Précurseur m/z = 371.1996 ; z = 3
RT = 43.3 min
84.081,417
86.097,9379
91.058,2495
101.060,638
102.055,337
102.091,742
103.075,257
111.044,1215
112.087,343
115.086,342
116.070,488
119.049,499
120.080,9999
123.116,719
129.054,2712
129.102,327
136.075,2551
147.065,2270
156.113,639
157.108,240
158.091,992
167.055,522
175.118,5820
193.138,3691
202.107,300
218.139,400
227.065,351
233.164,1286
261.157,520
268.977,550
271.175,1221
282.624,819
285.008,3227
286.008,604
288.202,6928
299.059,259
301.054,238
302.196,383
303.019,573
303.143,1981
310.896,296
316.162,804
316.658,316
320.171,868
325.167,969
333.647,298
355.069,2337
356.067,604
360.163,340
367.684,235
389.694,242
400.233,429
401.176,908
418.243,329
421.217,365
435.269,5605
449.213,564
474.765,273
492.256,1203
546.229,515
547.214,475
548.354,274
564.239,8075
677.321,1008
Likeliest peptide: YREDLFLR
Match confidence: secure, 99%
Alternatives: none
PTMs: none
Molecular formula: C51H78N14O14
Calculated mass: 1110.5822 Da
Share of listed intensity explained: 66%
Species: Nitrospira moscoviensis
Neutral mass: 1110.577 Da
Fragment assignments: 175.118 y(1) +R | 288.202 y(2) +L | 435.269 y(3) +F | 218.139 y(3)(2+) | 548.354 y(4) +L | 474.765 y(7)(2+) +RED | 320.171 b(2) +YR | 449.213 b(3) +E | 564.239 b(4) +D | 282.624 b(4)(2+) | 677.321 b(5) +L | 157.108 y(1)-H2O | 158.091 y(1)-NH3 | 271.175 y(2)-NH3 | 418.243 y(3)-NH3 | 303.143 b(2)-NH3 | 546.229 b(4)-H2O | 547.214 b(4)-NH3 | 421.217 a(3) | 233.164 internal LF-CO | 261.157 internal LF | 401.176 internal RED | 86.097 imm. L/I | 102.055 imm. E | 112.087 imm. R-NH3 | 120.080 imm. F | 136.075 imm. Y

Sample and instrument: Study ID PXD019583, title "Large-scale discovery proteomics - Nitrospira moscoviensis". Source species: Nitrospira moscoviensis. The sample: run type: fraction series; strain: M-1; genome: NZ_CP011801.1; material: cells; medium: NOB mineral salts medium with nitrite; setting: membrane bioreactor, steady state; extract: soluble protein fraction, high pH reversed-phase fractionated; fraction: high pH fraction 4. The peptides come from proteins digested with trypsin. Instrument: Q Exactive.